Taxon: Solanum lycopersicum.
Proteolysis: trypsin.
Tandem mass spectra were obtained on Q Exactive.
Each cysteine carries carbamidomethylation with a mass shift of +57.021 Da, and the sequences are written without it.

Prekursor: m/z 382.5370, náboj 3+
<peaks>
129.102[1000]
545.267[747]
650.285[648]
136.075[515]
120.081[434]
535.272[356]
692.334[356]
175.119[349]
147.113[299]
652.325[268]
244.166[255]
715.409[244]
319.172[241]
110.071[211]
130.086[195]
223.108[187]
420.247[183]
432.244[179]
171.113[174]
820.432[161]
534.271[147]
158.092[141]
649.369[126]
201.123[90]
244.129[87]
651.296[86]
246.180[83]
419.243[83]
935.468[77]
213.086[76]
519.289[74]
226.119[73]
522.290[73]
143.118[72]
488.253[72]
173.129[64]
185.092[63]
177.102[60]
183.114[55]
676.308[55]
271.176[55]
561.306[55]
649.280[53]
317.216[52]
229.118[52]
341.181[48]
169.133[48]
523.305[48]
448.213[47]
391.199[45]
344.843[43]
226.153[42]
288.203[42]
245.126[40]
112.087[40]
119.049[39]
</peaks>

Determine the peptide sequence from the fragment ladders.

The precursor appears at m/z 382.5370 with charge 3+; its neutral mass is 1144.589 Da.

y ladder, read from the C-terminal end, beginning with water plus a proton (19.018):
y1 175.119: +156.101 = R
y3 319.172: +144.053 = a gap, perhaps G + S
y4 448.213: +129.041 = E
y5 545.267: +97.054 = P
y6 692.334: +147.067 = F
y7 820.432: +128.098 = K
y8 935.468: +115.036 = D
Step from the final y ion to the whole peptide (MH+): 210.13 = a gap, perhaps L/I + P

The steps fix (210.13 Da)DKFPE(144.053 Da)R, where a mass stands for residues that they leave open.

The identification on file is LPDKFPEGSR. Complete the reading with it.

LP weighs 210.137, for the gap of 210.13.
GS weighs 144.053, for the gap of 144.053.
Its calculated mass is 1144.588 Da, and the precursor gives 1144.589.

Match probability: 99%
Peak identities: [(112.087, "Imm-R-NH3"), (120.081, "Imm-F"), (158.092, "y1-NH3"), (175.119, "y1"), (245.126, "y2-NH3"), (319.172, "y3"), (341.181, "b6-NH3++"), (344.843, "y9+++"), (391.199, "DKF internal"), (448.213, "y4"), (488.253, "PDKF internal"), (545.267, "y5"), (692.334, "y6"), (820.432, "y7"), (935.468, "y8")]